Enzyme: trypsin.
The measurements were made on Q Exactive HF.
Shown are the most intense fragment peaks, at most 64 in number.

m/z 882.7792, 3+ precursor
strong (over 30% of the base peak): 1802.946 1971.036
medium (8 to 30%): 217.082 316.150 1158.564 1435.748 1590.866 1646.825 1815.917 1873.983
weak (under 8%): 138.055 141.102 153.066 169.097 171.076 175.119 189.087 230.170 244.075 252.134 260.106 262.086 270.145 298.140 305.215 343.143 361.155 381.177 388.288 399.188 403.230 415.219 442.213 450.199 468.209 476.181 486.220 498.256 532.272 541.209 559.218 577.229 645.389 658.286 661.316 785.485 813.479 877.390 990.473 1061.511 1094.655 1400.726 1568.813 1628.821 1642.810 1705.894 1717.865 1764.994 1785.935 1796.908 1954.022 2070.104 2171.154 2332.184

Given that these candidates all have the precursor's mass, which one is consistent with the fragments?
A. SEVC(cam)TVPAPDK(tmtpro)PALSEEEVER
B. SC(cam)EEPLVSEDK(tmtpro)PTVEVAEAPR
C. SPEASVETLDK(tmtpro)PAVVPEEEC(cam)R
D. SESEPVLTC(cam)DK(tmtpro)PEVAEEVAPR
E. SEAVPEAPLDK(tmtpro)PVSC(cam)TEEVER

A fits best.

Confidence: very high, 99%
Annotated peaks: [(141.102, "internal PA-CO"), (169.097, "internal PA"), (175.119, "y1"), (189.087, "a2"), (217.082, "b2"), (244.075, "internal C(cam)T-H2O"), (260.106, "internal VC(cam)"), (262.086, "internal C(cam)T"), (298.140, "b3-H2O"), (305.215, "intact tag"), (316.150, "b3"), (343.143, "internal VC(cam)T-H2O"), (361.155, "internal VC(cam)T"), (381.177, "internal PAPD"), (403.230, "y3"), (476.181, "b4"), (498.256, "internal PALSE"), (532.272, "y4"), (559.218, "b5-H2O"), (577.229, "b5"), (645.389, "internal PDK(tmtpro)"), (658.286, "b6-H2O"), (661.316, "y5"), (813.479, "internal PAPDK(tmtpro)"), (877.390, "y7"), (990.473, "y8"), (1061.511, "y9"), (1158.564, "y10"), (1590.866, "y11"), (1705.894, "y12"), (1785.935, "y13-NH3"), (1802.946, "y13"), (1873.983, "y14"), (1954.022, "y15-NH3"), (1971.036, "y15"), (2070.104, "y16"), (2171.154, "y17")]